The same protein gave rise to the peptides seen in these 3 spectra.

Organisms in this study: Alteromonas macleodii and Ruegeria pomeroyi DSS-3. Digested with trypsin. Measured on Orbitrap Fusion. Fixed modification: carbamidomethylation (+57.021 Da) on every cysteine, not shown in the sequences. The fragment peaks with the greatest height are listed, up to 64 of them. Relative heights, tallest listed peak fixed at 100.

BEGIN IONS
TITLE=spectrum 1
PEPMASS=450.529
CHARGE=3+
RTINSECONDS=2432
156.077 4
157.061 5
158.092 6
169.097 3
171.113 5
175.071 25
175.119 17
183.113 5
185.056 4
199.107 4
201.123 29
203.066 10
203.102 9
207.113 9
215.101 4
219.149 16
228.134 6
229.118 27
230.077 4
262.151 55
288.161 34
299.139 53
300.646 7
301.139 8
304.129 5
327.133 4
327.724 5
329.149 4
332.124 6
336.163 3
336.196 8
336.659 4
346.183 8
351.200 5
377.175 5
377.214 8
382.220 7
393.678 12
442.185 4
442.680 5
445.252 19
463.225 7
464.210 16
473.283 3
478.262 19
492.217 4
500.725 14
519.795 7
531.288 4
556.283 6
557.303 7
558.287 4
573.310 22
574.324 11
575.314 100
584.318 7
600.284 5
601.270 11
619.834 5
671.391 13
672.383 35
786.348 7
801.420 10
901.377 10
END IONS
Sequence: DSFVDNAHSN(+0.98)SR, 95%
Peak identities: 158.09 = y1-NH3; 175.07 = a2; 175.12 = y1; 185.06 = b2-H2O; 203.07 = b2; 262.15 = y2; 301.14 = y5++; 332.12 = b3-H2O; 336.66 = y6++; 377.18 = y3; 393.68 = y7++; 442.19 = y8-H2O++; 442.68 = y8-NH3++; 464.21 = y4; 492.22 = y9-NH3++; 500.73 = y9++; 601.27 = y5; 786.35 = y7; 901.38 = y8

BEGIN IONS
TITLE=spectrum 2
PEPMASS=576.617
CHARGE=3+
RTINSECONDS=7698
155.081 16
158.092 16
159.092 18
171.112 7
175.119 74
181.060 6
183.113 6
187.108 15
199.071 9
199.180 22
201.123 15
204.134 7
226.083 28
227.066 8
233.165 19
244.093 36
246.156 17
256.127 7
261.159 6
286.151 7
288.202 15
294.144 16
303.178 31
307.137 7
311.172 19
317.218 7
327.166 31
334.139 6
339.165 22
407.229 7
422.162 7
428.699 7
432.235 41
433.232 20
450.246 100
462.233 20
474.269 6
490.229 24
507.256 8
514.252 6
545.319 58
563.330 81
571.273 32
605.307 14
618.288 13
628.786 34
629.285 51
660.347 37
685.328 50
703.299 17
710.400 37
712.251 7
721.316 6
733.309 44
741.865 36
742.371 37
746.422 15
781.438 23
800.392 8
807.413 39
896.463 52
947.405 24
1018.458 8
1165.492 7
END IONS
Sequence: PGTAYQDVDAFLFGAR, 99%
Peak identities: 155.08 = b2; 158.09 = y1-NH3; 175.12 = y1; 233.17 = internal FL-CO; 244.09 = internal QD; 246.16 = y2; 256.13 = b3; 261.16 = internal FL; 286.15 = y3-NH3; 303.18 = y3; 327.17 = b4; 334.14 = internal DAF; 432.24 = y4-H2O; 450.25 = y4; 462.23 = a5; 490.23 = b5; 563.33 = y5; 618.29 = b6; 710.40 = y6; 733.31 = b7; 781.44 = y7; 896.46 = y8; 947.41 = b9

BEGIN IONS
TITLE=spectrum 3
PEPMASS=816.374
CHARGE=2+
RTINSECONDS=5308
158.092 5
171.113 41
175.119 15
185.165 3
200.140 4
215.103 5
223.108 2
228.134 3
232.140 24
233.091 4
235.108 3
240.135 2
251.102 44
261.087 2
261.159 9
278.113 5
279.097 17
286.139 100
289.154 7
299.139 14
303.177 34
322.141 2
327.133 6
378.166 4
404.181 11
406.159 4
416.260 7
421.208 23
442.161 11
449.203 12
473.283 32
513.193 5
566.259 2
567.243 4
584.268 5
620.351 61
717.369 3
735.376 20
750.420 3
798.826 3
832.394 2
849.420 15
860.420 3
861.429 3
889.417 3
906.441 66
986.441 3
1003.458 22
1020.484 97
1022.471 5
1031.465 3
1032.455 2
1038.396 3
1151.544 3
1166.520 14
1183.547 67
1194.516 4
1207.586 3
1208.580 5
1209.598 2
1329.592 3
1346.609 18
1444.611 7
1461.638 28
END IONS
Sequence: AVDYYNGNDFGLAGR, 99%
Peak identities: 158.09 = y1-NH3; 171.11 = b2; 175.12 = y1; 215.10 = internal VD; 232.14 = y2; 251.10 = internal DY-CO; 278.11 = internal YN; 279.10 = internal DY; 286.14 = b3; 299.14 = internal YY-CO; 303.18 = y3; 327.13 = internal YY; 378.17 = internal VDY; 416.26 = y4; 421.21 = a4; 442.16 = internal DYY; 449.20 = b4; 473.28 = y5; 620.35 = y6; 717.37 = y7-H2O; 735.38 = y7; 832.39 = y8-NH3; 849.42 = y8; 889.42 = y9-NH3; 906.44 = y9; 1003.46 = y10-NH3; 1020.48 = y10; 1166.52 = y11-NH3; 1183.55 = y11; 1346.61 = y12; 1444.61 = y13-NH3; 1461.64 = y13

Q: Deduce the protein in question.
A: Porin domain-containing protein (SPO2290, Q5LR41, Ruegeria pomeroyi).

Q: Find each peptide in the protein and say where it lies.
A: DSFVDNAHSNSR (57-68), AVDYYNGNDFGLAGR (304-318), PGTAYQDVDAFLFGAR (350-365).

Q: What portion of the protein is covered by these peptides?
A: Residue count: 43 covered of 368 total (12%).